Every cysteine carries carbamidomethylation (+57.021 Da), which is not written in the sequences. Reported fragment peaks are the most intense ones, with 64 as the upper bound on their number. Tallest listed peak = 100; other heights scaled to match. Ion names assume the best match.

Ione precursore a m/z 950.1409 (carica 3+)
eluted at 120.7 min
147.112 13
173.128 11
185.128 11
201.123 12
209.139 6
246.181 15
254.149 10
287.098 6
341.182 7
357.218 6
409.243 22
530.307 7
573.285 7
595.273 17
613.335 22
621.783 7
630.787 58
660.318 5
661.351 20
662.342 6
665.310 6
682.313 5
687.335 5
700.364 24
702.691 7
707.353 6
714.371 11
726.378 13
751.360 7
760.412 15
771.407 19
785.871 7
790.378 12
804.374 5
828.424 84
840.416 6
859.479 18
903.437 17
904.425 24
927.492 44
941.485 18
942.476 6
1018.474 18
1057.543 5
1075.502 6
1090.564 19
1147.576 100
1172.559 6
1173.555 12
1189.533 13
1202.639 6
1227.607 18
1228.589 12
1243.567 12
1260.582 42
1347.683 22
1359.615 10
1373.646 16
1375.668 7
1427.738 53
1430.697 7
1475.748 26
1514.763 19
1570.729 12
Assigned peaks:
| m/z | ion |
|---|---|
| 147.112 | y1+ |
| 173.128 | int. SI-CO |
| 201.123 | int. SI |
| 246.181 | y2+ |
| 287.098 | int. DGN |
| 357.218 | b3+ |
| 409.243 | y3+ |
| 573.285 | b5+ |
| 595.273 | b12++ |
| 613.335 | y5+ |
| 621.783 | b13-H2O++ |
| 630.787 | b13++ |
| 660.318 | b6+ |
| 687.335 | b14++ |
| 700.364 | y6+ |
| 751.360 | b16++ |
| 771.407 | y7+ |
| 785.871 | b17-H2O++ |
| 804.374 | b8+ |
| 828.424 | y8+ |
| 903.437 | b9+ |
| 927.492 | y9+ |
| 1018.474 | b10+ |
| 1057.543 | y22-H2O++ |
| 1075.502 | b11+ |
| 1090.564 | y10+ |
| 1147.576 | y11+ |
| 1189.533 | b12+ |
| 1243.567 | b13-NH3+ |
| 1260.582 | b13+ |
| 1347.683 | y13+ |
| 1373.646 | b14+ |
| 1430.697 | b15+ |
| 1475.748 | y15+ |
| 1570.729 | b17-H2O+ |
Likeliest peptide: KVETDSGSVDGNALGASIGYVGASGFYVK - high
Mods: none
Formula: C125H194N32O44
Theoretical neutral mass: 2847.3927 Da
Bond coverage: 22 of 28
Protein: Outer membrane protein beta-barrel domain-containing protein (Bd1815, Q6MM32)
Location: 79-107
Residues whose order the peaks leave open: K1-E3, T4-D5, G7-S8, S17-I18, G25-F26
Another precursor seems to contribute: IASLSPEDQVVVMQNLR/2 at m/z 950.01, with b2+ 185.128, y4+ 530.307, y6+ 760.412, y7+ 859.479, y12+ 1427.738, y13+ 1514.763

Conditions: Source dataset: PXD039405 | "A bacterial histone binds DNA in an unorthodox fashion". Experimental condition: organism: Bdellovibrio bacteriovorus; material: cells; extract: whole cell extract; method: Q Exactive, HCD, 120 min gradient. Digestion of the proteins employed trypsin. Spectra were acquired by HCD fragmentation.